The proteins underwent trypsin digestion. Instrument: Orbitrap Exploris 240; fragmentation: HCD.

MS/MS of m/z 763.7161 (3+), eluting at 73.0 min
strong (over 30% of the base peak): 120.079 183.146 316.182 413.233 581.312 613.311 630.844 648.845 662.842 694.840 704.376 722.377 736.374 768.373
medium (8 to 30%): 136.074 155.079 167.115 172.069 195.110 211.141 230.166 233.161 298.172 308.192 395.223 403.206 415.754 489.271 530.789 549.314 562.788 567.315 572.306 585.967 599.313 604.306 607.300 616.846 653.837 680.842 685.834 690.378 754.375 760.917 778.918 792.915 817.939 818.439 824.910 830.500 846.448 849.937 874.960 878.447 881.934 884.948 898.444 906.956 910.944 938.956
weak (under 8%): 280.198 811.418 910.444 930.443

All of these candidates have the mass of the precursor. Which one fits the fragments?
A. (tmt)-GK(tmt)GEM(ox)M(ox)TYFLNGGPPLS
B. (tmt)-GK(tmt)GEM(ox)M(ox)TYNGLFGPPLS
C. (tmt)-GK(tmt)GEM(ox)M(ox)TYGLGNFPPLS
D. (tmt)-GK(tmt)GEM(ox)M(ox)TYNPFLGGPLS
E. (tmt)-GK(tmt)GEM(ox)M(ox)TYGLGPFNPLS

(tmt)-GK(tmt)GEM(ox)M(ox)TYFLNGGPPLS, labeled A. In terms of matched b and y ions, the counts are 12 for A, 10 for B, 9 for C, 8 for D and 7 for E.

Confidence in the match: 0.99
Identified fragments: 316.182 y3+ | 413.233 y4+ | 830.500 b4+ | 415.754 b4++ | 489.271 b5++ | 562.788 b6++ | 613.311 b7++ | 694.840 b8++ | 768.373 b9++ | 824.910 b10++ | 881.934 b11++ | 910.444 b12++ | 938.956 b13++ | 298.172 y3-H2O+ | 395.223 y4-H2O+ | 604.306 b7-H2O++ | 685.834 b8-H2O++ | 930.443 b13-NH3++ | 308.192 internal PPL | 120.079 F immonium | 136.074 Y immonium | 230.166 whole tag | 910.944 b12++ isotope